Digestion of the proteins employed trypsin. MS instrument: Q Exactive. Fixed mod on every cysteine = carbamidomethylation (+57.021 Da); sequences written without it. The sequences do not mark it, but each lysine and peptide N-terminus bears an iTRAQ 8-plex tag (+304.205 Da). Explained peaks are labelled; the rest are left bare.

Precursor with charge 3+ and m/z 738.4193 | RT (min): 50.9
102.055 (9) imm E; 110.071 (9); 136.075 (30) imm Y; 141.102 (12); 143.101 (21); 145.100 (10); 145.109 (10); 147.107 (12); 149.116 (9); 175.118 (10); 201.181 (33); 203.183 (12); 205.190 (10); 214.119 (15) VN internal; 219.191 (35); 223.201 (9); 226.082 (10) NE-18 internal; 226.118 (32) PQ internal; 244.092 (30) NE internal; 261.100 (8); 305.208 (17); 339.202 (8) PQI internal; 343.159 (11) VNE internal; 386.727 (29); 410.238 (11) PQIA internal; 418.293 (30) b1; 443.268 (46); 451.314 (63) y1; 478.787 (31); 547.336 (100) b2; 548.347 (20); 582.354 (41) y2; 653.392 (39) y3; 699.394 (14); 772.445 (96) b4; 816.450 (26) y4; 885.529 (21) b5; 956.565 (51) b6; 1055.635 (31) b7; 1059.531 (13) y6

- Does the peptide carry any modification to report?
  No, none to report.

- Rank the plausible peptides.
  LEPQIAVVNEYAMK (prob. 0.99)

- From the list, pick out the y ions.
  y1, y2, y3, y4 and y6.

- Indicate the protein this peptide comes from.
  Perilipin (A0A6G7QDF4), residues 84 to 97.

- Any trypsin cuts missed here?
  No missed cleavages.

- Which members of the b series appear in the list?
  b1, b2, b4, b5, b6 and b7.